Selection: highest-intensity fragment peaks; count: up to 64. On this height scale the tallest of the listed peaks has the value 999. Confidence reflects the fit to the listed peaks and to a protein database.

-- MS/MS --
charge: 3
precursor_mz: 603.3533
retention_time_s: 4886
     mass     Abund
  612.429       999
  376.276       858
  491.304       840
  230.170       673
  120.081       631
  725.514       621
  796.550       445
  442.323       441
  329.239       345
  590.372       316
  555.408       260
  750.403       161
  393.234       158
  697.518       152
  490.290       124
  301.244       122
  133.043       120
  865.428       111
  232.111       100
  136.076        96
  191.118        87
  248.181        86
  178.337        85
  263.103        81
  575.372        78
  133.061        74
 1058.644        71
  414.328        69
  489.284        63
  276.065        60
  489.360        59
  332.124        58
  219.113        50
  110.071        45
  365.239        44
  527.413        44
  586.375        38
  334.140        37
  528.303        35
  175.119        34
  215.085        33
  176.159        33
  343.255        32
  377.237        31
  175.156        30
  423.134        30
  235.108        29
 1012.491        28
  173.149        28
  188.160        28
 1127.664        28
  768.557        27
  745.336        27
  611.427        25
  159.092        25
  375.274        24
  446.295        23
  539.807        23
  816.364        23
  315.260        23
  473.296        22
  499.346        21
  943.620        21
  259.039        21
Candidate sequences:
- (tmt)-VIIGLAFDC(cam)VDK(tmt) (confidence 0.99)
Mods: a TMT 6/10/11-plex tag on the N-terminus, carbamidomethylation on C9 and a TMT 6/10/11-plex tag on K12 | Monoisotopic mass: 1807.0319 Da | Matched intensity: 82% | Bond coverage: 11 of 11 | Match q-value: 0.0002 | Protein match: Nidogen-1 (NID1, P14543) | Precursor neutral mass: 1807.038 Da | Stretches of unproven order: none
Assigned peaks:
376.276,y1
491.304,y2
590.372,y3
750.403,y4
865.428,y5
1012.491,y6
329.239,b1
442.323,b2
555.408,b3
612.429,b4
725.514,b5
796.550,b6
943.620,b7
1058.644,b8
473.296,y2-H2O
301.244,a1
414.328,a2
527.413,a3
697.518,a5
768.557,a6
191.118,int(AF-CO)
219.113,int(AF)
235.108,int(FD-CO)
263.103,int(FD)
276.065,int(DC(cam))
334.140,int(AFD)
423.134,int(FDC(cam))
120.081,F immonium
133.043,C(cam) immonium
230.170,whole tag

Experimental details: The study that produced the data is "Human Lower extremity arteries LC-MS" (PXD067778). The sample material stems from Homo sapiens. Recorded for this sample: material: lower extremity artery. The enzyme used for digestion was trypsin. Instrument = TripleTOF 5600; fragmentation = HCD.